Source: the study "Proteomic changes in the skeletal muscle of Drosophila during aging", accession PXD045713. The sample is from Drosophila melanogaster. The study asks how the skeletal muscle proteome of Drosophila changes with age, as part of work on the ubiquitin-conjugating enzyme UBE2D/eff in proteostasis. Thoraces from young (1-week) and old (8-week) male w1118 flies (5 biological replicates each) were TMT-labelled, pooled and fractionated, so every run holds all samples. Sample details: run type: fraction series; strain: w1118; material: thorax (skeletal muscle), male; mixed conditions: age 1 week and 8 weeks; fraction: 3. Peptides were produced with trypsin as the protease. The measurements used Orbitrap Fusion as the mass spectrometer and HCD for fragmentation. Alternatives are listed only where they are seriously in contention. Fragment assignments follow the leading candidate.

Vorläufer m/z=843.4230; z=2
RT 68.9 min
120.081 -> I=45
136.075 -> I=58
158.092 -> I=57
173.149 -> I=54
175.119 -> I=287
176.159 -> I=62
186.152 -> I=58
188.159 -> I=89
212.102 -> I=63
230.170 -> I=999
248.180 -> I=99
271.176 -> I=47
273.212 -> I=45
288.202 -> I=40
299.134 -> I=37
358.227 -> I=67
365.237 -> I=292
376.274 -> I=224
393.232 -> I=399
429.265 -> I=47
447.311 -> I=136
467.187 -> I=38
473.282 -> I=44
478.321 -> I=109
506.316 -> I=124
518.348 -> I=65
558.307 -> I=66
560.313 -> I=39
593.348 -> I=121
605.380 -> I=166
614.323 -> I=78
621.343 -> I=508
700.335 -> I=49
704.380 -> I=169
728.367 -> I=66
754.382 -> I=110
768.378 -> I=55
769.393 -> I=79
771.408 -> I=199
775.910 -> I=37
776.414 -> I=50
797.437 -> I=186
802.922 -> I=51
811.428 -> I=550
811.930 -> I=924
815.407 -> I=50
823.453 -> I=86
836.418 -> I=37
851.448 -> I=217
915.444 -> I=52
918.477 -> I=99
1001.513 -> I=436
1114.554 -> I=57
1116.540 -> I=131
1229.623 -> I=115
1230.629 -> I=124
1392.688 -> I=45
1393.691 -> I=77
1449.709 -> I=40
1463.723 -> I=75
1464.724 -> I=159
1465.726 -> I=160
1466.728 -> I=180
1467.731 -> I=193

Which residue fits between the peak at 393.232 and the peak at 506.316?
A residue mass of 113.084, that of leucine or isoleucine (L/I), matches the observed gap of 113.084.

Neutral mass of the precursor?
1684.831 Da; that is (m/z − 1.00728) times 2.

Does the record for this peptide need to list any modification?
Yes. What should be reported: a TMT 6/10/11-plex tag on the N-terminus and oxidation on M4.

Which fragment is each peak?
ion	m/z
y1	175.119
y2	288.202
y4	473.282
y5	560.313
y7	771.408
y8	918.477
b1	393.232
b2	506.316
b3	621.343
b4	768.378
b5	915.444
y1-17	158.092
y2-17	271.176
y7-17	754.382
y9-64	1001.513
y10-64	1116.540
y11-64	1229.623
b4-64	704.380
b5-64	851.448
a1	365.237
a2	478.321
a3	593.348
prec-64^2+	811.428
internal PNS	299.134
immonium F	120.081
immonium Y	136.075
cleaved tag	230.170
prec-64^2+ isotope	811.930
y11-64 isotope	1230.629

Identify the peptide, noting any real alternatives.
* (tmt)-YIDM(ox)FPNSNALR	90%

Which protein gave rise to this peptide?
FI18012p1 (Dmel\CG4984, E1JGK3), residues 290 to 301 (other genes whose proteins hold it: 2).

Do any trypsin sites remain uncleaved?
There are none.